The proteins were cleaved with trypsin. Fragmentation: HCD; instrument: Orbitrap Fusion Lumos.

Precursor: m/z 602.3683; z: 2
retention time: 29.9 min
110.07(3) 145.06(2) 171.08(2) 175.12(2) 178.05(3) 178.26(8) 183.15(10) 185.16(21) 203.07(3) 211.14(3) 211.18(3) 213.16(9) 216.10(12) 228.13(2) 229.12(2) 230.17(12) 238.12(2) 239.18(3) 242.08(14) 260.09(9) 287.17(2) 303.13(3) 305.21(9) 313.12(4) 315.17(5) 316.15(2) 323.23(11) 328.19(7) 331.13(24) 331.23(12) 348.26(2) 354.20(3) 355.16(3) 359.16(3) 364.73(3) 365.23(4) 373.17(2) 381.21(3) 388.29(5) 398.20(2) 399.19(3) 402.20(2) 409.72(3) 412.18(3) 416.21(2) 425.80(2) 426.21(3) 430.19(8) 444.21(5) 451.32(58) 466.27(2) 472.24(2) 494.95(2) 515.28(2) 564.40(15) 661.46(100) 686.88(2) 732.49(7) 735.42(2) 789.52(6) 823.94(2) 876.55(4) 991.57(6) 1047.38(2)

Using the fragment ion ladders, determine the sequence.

The neutral mass is 1202.722 Da for the 2+ precursor at m/z 602.3683.

With water plus a proton (19.018) as the starting point, the y ladder from the C-terminus reads:
y1 451.32: +432.30 = K(+304.21)
y2 564.40: +113.08 = L/I
y3 661.46: +97.06 = P
y4 732.49: +71.03 = A
y5 789.52: +57.03 = G
y6 876.55: +87.03 = S
y7 991.57: +115.02 = D
From the last y ion up to MH+: 212.16 = a mass that would fit L/I + V

Start at 1.007 (a proton) and follow the b series from the N-terminus:
b2 213.16: +212.15 = a mass that would fit L/I + V
b3 328.19: +115.03 = D
b5 472.24: +144.05 = a mass that would fit G + S

Putting the steps together: <gap 212.15>DSGAPLK(+304.21). This is not a full sequence. Mass does not tell L from I, so L stands for either.

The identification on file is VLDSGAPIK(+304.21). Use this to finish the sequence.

VL accounts for the 212.15 gap (calc. 212.152).
Peptide mass: 1202.720 Da (calculated).

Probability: 99%
Assigned peaks: 661.46 [y3] | 451.32 [y1] | 331.13 [internal-DSGA] | 185.16 [a2] | 564.40 [y2] | 242.08 [internal-DSG-18] | 216.10 [internal-SGA] | 183.15 [internal-PI-28] | 305.21 [cleaved tag] | 260.09 [internal-DSG] | 213.16 [b2] | 328.19 [b3] | 732.49 [y4] | 991.57 [y7] | 789.52 [y5] | 876.55 [y6] | 203.07 [internal-DS] | 211.14 [internal-PI] | 229.12 [internal-LD] | 373.17 [internal-LDSG] | 316.15 [internal-LDS] | 145.06 [internal-SG] | 472.24 [b5]